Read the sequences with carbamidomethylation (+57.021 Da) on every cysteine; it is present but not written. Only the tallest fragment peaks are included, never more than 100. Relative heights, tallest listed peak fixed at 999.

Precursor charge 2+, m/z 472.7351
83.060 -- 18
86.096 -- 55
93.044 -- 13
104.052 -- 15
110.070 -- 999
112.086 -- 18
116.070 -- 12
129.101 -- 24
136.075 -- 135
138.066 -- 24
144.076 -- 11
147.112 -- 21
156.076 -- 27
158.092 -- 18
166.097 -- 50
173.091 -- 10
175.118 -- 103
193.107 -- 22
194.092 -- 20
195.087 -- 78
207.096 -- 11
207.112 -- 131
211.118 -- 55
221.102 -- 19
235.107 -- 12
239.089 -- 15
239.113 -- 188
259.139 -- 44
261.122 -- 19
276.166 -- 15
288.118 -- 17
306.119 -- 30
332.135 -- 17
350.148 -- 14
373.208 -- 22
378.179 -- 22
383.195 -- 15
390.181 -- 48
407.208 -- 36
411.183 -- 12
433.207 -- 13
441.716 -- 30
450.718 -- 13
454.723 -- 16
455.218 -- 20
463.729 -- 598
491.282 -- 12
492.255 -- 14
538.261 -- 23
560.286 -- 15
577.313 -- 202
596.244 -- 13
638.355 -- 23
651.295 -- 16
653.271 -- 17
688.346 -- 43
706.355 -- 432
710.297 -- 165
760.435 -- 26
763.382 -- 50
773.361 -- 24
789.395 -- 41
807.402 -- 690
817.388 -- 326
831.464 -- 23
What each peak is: 175.118 -> y1+ +R | 276.166 -> y2+ +T | 407.208 -> y3+ +M | 577.313 -> y5+ +GI | 706.355 -> y6+ +E | 807.402 -> y7+ +T | 239.113 -> b2+ +HT | 538.261 -> b5+ +EGI | 158.092 -> y1-NH3+ | 259.139 -> y2-NH3+ | 390.181 -> y3-NH3+ | 560.286 -> y5-NH3+ | 688.346 -> y6-H2O+ | 789.395 -> y7-H2O+ | 221.102 -> b2-H2O+ | 350.148 -> b3-H2O+ | 651.295 -> b6-H2O+ | 211.118 -> a2+ | 463.729 -> precursor-H2O++ | 288.118 -> int TEG | 86.096 -> imm(L/I) | 104.052 -> imm(M) | 110.070 -> imm(H) | 112.086 -> imm(R-NH3)
What it could be:
1. HTEGIMTR [near certain]
Formula: C38H65N13O13S
Calculated monoisotopic mass: 943.4546 Da
Explained intensity: 70%
Backbone bonds with an ion: 6 of 7
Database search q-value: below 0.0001
Source protein: Serine aminopeptidase S33 domain-containing protein (TGME49_286580, S8F5C0)
Precursor neutral mass: 943.456 Da
Residues whose order the peaks leave open: G4-I5

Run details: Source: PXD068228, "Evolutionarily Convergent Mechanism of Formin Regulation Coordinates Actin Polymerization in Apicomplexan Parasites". The biological source of the sample is Toxoplasma gondii ME49. The study asks how formin 1 (FRM1) in Toxoplasma gondii is positioned at the parasite apex and regulated during the switch from intracellular replication to motility. Proteins bound to beads, likely co-purifying with FRM1, were identified by mass spectrometry; this revealed a complex with a protein methyltransferase. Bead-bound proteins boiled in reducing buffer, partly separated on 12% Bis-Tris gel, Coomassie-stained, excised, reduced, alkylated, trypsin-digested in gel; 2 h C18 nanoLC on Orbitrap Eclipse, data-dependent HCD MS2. Digestion: trypsin. Instrument: Orbitrap Eclipse.